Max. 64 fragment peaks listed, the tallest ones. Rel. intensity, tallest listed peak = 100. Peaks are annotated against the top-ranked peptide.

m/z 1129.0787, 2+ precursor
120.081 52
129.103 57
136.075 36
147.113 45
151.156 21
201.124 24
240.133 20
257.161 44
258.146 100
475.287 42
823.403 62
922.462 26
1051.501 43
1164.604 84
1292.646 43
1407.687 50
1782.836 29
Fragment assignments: 147.113 y1; 475.287 y4; 823.403 b7; 922.462 b8; 1051.501 b9; 1164.604 b10; 1292.646 b11; 1407.687 b12; 1782.836 b15; 129.103 y1-18; 257.161 y2-18; 258.146 y2-17; 120.081 imm F; 136.075 imm Y
Suggested sequence: RFVAAYDVEIQDFIDSIQK (0.90)
Precursor mass error: +0.1 ppm
Share of listed intensity explained: 92%
Bond coverage: 8 of 18
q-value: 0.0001
Source protein: Inositol 2-dehydrogenase/D-chiro-inositol 3-dehydrogenase (iolG, P26935)
Residues the ladder does not order: R1-D7, F13-D15, S16-Q18

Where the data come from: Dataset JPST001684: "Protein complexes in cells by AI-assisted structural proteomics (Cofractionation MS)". Sample from Bacillus subtilis subsp. subtilis str. 168. The sample: strain: 168. The sample was digested using trypsin. Measured on Q Exactive.